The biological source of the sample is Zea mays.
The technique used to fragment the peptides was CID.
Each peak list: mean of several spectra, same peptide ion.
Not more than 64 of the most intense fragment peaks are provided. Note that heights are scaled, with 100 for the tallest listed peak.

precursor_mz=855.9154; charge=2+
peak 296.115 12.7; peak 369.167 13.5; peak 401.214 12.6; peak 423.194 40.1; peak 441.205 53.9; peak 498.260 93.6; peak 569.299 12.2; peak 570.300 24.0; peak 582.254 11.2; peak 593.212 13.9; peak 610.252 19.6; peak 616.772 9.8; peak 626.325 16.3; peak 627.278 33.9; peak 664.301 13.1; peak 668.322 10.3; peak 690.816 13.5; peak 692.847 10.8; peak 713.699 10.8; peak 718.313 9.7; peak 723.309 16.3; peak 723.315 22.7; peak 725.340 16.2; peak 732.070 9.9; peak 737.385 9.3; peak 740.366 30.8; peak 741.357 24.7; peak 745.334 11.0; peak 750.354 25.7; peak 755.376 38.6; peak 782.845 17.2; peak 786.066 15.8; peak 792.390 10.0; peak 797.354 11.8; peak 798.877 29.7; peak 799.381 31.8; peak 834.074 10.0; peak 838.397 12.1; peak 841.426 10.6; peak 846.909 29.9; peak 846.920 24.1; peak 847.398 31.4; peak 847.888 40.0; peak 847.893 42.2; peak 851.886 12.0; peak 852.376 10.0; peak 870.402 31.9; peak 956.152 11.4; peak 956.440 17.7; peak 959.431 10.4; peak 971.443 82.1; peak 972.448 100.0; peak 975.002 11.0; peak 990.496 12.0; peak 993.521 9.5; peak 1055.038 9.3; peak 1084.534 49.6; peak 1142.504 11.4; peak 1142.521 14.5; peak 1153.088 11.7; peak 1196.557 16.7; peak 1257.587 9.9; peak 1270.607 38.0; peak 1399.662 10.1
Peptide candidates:
1) NPTQWLTDWAPEPR, 0.99
Modifications: none; Matched intensity: 68%
Explained peaks:
401.214	y3
498.260	y4
569.299	y5
755.376	y6
870.402	y7
971.443	y8
1084.534	y9
1270.607	y10
750.354	y12^2
798.877	y13^2
441.205	b4
627.278	b5
740.366	b6
841.426	b7
956.440	b8
1142.521	b9
852.376	y7-H2O
741.357	y12-H2O^2
296.115	b3-NH3
423.194	b4-H2O
610.252	b5-NH3
846.909	prec-H2O^2
847.398	prec-NH3^2
626.325	int. PTQWL
799.381	y13^2 13C
847.888	prec-NH3^2 13C
847.893	prec-NH3^2 13C
972.448	y8 13C